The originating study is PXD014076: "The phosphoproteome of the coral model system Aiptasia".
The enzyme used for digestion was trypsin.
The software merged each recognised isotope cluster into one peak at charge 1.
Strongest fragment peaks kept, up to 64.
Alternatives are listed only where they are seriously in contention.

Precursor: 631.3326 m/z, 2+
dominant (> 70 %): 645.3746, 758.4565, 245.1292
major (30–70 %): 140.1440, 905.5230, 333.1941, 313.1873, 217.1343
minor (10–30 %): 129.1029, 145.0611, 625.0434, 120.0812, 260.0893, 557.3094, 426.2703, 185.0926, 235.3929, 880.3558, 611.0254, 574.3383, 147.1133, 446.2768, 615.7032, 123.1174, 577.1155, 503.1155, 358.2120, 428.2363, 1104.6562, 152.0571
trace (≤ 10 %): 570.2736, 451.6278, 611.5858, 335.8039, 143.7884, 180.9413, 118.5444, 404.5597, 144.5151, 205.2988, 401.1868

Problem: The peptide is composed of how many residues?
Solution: 11 residues long.

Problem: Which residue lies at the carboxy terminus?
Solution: K, that is, lysine.

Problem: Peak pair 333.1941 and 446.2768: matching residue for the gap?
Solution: The spacing comes out at 113.0827. That corresponds to leucine or isoleucine (L/I), residue mass 113.0841.

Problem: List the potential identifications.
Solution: SGDPFIAQLWK (secure)

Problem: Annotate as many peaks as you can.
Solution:
y1: 147.11
y2: 333.19
y3: 446.28
y4: 574.34
y5: 645.37
y6: 758.46
y7: 905.52
b2: 145.06
b3: 260.09
y1-18: 129.10
y4-17: 557.31
int PF-28: 217.13
int PF: 245.13
int IAQ: 313.19
int PFI: 358.21
int IAQL: 426.27
imm(F): 120.08

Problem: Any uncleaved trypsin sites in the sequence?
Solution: None present.